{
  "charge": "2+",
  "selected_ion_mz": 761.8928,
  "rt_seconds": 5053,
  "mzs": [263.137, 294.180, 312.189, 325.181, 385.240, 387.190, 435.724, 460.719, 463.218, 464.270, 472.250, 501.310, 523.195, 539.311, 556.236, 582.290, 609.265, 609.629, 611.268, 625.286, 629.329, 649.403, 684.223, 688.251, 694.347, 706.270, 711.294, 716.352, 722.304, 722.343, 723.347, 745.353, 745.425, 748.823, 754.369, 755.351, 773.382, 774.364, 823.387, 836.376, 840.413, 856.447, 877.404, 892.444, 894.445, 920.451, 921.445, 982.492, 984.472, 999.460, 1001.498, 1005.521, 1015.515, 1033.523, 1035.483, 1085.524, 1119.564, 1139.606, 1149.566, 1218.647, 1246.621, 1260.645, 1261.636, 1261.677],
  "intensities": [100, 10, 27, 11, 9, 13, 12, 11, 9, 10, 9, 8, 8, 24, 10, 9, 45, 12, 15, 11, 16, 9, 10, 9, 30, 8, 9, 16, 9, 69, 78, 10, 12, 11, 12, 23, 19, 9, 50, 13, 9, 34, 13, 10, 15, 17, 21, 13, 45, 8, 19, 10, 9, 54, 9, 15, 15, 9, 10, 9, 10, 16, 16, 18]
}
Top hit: NLPITPGYSGFIPF
Conf.: likely
Observed mass: 1521.771 Da
Fragment annotation:
m/z 263.14: y2
m/z 294.18: int. PIT-H2O
m/z 312.19: int. PIT
m/z 325.18: b3
m/z 539.31: b5
m/z 856.45: b8
m/z 982.49: b10-H2O
m/z 984.47: y9
m/z 1085.52: y10
m/z 1260.65: b12

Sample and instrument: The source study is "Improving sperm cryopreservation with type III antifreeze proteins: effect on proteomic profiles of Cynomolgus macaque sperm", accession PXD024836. Sample conditions: organism: Macaca fascicularis; material: sperm. The protein sample was treated with trypsin for digestion. The instrument in this experiment was timsTOF Pro.